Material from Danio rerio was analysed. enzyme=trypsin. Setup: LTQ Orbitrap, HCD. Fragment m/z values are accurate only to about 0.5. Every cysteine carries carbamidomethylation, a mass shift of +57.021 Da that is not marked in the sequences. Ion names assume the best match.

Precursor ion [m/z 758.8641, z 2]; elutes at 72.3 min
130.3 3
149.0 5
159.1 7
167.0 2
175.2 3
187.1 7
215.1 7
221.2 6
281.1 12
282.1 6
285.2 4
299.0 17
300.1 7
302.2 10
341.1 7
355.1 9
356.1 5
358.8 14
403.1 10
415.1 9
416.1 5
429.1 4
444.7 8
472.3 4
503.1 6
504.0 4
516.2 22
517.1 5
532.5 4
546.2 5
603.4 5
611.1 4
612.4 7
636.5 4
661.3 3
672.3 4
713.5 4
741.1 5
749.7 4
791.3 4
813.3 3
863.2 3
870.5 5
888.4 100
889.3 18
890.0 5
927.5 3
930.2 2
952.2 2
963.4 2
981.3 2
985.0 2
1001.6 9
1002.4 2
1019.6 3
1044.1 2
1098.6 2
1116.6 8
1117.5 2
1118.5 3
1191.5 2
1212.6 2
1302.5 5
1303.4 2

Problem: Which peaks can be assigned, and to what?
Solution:
159.1	imm W
175.2	y(1)
187.1	a(2)
215.1	b(2)
415.1	y(3)-NH3
444.7	y(7)(2+)
516.2	b(4)
517.1	b(4) M+1
791.3	y(6)
870.5	y(7)-H2O
888.4	y(7)
889.3	y(7) M+1
1001.6	y(8)
1002.4	y(8) M+1
1098.6	y(9)-H2O
1116.6	y(9)
1117.5	y(9) M+1
1302.5	y(10)
1303.4	y(10) M+1

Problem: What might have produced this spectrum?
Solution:
  LTWDIPAQCQER, 99%

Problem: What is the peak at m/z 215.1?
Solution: m/z 215.1 is b(2): the first 2 residues (LT), charge 1+.

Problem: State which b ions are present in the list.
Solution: b2 and b4.